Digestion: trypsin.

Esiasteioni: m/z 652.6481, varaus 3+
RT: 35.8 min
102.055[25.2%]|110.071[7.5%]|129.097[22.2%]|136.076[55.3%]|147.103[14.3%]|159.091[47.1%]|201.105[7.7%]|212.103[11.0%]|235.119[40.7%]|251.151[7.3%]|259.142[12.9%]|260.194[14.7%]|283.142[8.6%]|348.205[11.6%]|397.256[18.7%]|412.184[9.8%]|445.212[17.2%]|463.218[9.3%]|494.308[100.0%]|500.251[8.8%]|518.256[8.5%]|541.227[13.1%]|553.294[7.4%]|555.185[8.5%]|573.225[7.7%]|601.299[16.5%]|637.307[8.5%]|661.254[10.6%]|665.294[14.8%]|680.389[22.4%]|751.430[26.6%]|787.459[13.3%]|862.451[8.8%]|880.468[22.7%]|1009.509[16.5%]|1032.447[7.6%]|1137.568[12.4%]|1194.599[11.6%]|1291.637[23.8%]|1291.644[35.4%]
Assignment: YGPSLM(ox)PGGAEEAWPHIK 99%
Elemental formula: C89H130N22O26S; Share of listed intensity explained: 79%; Backbone bonds with an ion: 11 of 17; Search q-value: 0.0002; Observed mass: 1954.922 Da
Fragment ions:
494.31 → y4
136.08 → imm Y
159.09 → imm W
235.12 → PH internal
1291.64 → y12
751.43 → y6
102.06 → imm E
880.47 → y7
680.39 → y5
397.26 → y3
445.21 → PSLM(ox) internal
1009.51 → y8
601.30 → b6-64
665.29 → b6
260.19 → y2
541.23 → PGGAEE internal
1137.57 → y10
348.21 → PHI internal
1194.60 → y11
212.10 → PGG internal
412.18 → PGGAE internal
500.25 → b5-18
862.45 → y7-18
283.14 → PGGA internal
518.26 → b5
110.07 → imm H
251.15 → HI internal